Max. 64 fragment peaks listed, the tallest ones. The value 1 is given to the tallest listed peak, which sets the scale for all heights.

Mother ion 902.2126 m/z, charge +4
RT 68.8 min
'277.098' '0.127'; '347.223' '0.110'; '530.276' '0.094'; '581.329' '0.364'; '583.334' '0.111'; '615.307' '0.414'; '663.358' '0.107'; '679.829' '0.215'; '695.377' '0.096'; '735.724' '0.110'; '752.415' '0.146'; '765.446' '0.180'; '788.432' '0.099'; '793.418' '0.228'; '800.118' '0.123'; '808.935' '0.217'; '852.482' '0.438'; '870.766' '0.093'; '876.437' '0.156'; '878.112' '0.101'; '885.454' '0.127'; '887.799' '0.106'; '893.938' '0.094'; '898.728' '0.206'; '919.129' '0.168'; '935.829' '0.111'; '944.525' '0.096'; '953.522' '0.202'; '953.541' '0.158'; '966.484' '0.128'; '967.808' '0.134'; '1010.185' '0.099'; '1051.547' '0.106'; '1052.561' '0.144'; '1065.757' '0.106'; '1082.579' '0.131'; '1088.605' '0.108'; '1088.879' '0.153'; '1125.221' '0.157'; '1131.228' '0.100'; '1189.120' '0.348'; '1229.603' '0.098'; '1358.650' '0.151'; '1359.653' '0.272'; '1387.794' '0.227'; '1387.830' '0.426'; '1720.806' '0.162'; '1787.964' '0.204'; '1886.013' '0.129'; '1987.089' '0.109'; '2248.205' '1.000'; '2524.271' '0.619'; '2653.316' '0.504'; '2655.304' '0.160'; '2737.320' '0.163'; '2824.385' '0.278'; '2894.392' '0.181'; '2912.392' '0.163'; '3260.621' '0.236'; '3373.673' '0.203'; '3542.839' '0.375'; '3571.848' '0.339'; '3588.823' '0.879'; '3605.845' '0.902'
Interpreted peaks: y3 +LSK 347.223, y5 +YA 581.329, y7 +AI 765.446, y8 +S 852.482, y9 +T 953.522, y10 +E 1082.579, y11 +M[Oxidation] 1229.603, y11++ 615.307, y12 +E 1358.650, y12++ 679.829, y15 +TNF 1720.806, b12 1387.794, b14++ +ND 808.935, b17 +LGV 1886.013, b18 +T 1987.089, b20 +NF 2248.205, b21++ +E 1189.120, b22 +M[Oxidation] 2524.271, b23 +E 2653.316, b26 +TSA 2912.392, b16-NH3++ 885.454, b24-NH3 2737.320, b25-NH3 2824.385, b26-H2O 2894.392, precursor 3605.845
Best candidate: LKAIDDKFLETLNDLGVTNFEM[Oxidation]ETSAIYALSK, 90%
Molecular formula: C161H257N37O54S
Share of listed intensity explained: 52%
Backbone bonds with an ion: 13 of 31
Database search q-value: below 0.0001
Neutral mass: 3604.821 Da
Order taken from the database: L1-L12, N13-D14, L15-V17, N19-F20, Y28-A29, L30-K32

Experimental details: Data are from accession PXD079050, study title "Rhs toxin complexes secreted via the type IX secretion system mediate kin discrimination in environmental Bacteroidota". Sample species: Chryseobacterium nematophagum. Overnight culture supernatants were filtered and proteins precipitated with TCA, then digested with trypsin by FASP. Peptides were run by nanoLC on a C18 Aurora column coupled to a timsTOF HT in DDA-PASEF mode. Sample details: material: culture supernatant (secreted proteins); time: overnight culture; extract: TCA precipitation. Protein digestion was performed with trypsin. The spectra were recorded on timsTOF HT.